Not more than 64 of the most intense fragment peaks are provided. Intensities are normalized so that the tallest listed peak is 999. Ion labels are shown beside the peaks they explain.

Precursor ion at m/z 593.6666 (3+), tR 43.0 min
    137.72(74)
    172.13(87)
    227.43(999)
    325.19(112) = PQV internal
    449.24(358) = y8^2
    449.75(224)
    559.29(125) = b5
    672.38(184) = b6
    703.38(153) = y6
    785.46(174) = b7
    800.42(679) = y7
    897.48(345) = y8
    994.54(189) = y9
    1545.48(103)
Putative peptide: APQVYILPPPAEQLSR
Est. probability: 90%
Monoisotopic mass: 1777.9727 Da; Share of listed intensity explained: 61%; Bonds covered: 6 of 15; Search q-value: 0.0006

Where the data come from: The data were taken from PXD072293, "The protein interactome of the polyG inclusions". Species: Homo sapiens. HEK293T nuclei treated with DNase/RNase, washed with 2 M NaCl and 4% sarcosyl, ultracentrifuged to an insoluble inclusion fraction; trypsin digestion; label-free LC-MS/MS. Experimental condition: strain: HEK293T; material: cells; genotype: nuclear polyG-EGFP overexpression; treatment: transfection with polyG-EGFP plasmid; time: 48 hours post transfection; extract: purified sarcosyl-insoluble inclusion fraction. The peptides come from proteins digested with trypsin. The mass spectrometer used was timsTOF Pro, with HCD as the fragmentation method.